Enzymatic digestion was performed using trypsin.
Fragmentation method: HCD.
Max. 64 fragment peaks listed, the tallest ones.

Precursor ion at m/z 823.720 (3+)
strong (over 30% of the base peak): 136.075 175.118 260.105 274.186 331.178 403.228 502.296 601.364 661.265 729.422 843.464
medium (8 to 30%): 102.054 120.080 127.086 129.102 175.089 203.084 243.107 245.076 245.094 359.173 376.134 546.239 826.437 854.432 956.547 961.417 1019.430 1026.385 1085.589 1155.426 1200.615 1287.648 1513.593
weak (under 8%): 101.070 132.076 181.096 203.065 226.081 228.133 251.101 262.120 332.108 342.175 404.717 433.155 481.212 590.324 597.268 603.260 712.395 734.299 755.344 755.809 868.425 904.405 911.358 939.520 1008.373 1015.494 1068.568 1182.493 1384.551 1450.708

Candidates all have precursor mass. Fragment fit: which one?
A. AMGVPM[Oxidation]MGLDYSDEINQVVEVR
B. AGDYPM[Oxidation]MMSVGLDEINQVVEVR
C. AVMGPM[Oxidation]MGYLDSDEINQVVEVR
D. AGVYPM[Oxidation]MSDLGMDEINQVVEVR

(A)
The b and y ion matches total 23 for A, 12 for B, 18 for C and 13 for D.

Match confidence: highly likely
Not ruled out: AMGVPMM[Oxidation]GLDYSDEINQVVEVR | less likely
Fragment ions (best match):
- imm. Q, 101.070
- imm. E, 102.054
- imm. Y, 136.075
- a2, 175.089
- y1, 175.118
- int SD, 203.065
- b2, 203.084
- int IN, 228.133
- int NQ, 243.107
- int DE, 245.076
- int PM[Oxidation], 245.094
- int YS, 251.101
- b3, 260.105
- y2, 274.186
- a4, 331.178
- int SDE, 332.108
- int NQV, 342.175
- b4, 359.173
- int PM[Oxidation]M, 376.134
- y3, 403.228
- int PM[Oxidation]MG, 433.155
- y4, 502.296
- int PM[Oxidation]MGL, 546.239
- y5, 601.364
- b6, 603.260
- int PM[Oxidation]MGLD, 661.265
- y6-NH3, 712.395
- y6, 729.422
- b7, 734.299
- y7-NH3, 826.437
- y7, 843.464
- y15^2, 868.425
- b9, 904.405
- y8-NH3, 939.520
- y8, 956.547
- b10, 1019.430
- y9-NH3, 1068.568
- y9, 1085.589
- b11, 1182.493
- y10, 1200.615
- y11, 1287.648
- b13, 1384.551
- y12, 1450.708
- b14, 1513.593